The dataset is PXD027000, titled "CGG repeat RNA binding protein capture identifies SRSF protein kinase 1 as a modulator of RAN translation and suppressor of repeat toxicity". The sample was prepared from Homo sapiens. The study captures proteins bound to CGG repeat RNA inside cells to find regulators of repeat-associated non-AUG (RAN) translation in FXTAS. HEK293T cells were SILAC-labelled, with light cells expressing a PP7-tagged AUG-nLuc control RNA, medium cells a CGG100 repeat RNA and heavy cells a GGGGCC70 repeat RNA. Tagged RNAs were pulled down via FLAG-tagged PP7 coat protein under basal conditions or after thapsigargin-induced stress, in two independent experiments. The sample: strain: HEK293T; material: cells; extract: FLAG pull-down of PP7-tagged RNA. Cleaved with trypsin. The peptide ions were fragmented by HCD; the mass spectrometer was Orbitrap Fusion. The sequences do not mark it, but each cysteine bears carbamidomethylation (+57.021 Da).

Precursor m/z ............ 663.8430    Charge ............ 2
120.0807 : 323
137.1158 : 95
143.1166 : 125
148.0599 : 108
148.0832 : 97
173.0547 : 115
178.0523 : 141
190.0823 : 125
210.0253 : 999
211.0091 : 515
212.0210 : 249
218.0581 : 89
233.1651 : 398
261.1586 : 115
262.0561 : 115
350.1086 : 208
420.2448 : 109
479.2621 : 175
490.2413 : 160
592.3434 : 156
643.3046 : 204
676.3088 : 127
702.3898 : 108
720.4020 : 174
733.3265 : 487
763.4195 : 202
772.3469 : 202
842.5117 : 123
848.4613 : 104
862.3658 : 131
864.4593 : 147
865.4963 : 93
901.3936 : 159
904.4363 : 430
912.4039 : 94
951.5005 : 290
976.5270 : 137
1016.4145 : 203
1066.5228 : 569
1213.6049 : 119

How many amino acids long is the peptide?
Residue count: 11.

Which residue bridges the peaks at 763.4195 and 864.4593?
The gap comes to 101.0398. The residue that fits is threonine (T), residue mass 101.0477.

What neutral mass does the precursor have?
The expression (m/z − 1.00728) × 2 evaluates to 1325.671 Da.

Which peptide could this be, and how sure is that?
1) LFDSTTLEHQK(+8.01) (0.99)

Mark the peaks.
imm F	120.0807
y1-H2O	137.1158
a2	233.1651
b2	261.1586
y3	420.2448
y6	763.4195
y7	864.4593
y8	951.5005
y9	1066.5228
y10	1213.6049

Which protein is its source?
Eukaryotic translation initiation factor 3 subunit I (EIF3I, Q13347), residues 214 to 224.

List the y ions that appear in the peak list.
y3, y6, y7, y8, y9 and y10.